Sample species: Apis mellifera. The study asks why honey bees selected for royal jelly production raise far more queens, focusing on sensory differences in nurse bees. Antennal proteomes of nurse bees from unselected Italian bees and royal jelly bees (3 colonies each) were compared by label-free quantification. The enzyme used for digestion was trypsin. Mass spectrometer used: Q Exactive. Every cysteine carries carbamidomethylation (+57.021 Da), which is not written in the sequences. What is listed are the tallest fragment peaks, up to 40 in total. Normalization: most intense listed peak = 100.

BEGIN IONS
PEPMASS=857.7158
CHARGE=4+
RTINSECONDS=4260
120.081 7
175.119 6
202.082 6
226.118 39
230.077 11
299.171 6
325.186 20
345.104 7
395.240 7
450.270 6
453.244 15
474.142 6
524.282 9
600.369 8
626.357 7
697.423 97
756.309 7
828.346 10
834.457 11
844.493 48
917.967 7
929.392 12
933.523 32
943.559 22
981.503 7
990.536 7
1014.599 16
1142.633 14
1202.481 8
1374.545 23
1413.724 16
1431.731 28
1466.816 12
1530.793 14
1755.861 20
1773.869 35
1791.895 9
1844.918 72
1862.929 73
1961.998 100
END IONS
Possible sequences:
1. IRQEVHAVGPEGGTVSSSAVPQVQAVFPPAALTK | high
PTMs: none
Calculated monoisotopic mass: 3426.8260 Da
Explained intensity: 82%
Species: Apis mellifera
Residues whose order the peaks leave open: I1-V5, H6-A7, P10-T14, P21-Q24, P29-K34
Interpreted peaks: 1961.998: b20, 697.423: y7, 1862.929: b19, 1844.918: b19-H2O, 844.493: y8, 226.118: internal-PQ, 1773.869: b18-H2O, 933.523: b8, 1431.731: b14, 943.559: y9, 325.186: internal-VPQ, 1413.724: b14-H2O, 1014.599: y10, 453.244: internal-PQVQ, 1530.793: b15, 834.457: b7, 524.282: internal-PQVQA, 1791.895: b18, 600.369: y6, 981.503: b20(2+), 626.357: b5, 120.081: imm F, 990.536: b9, 450.270: internal-PPAAL, 299.171: internal-VQA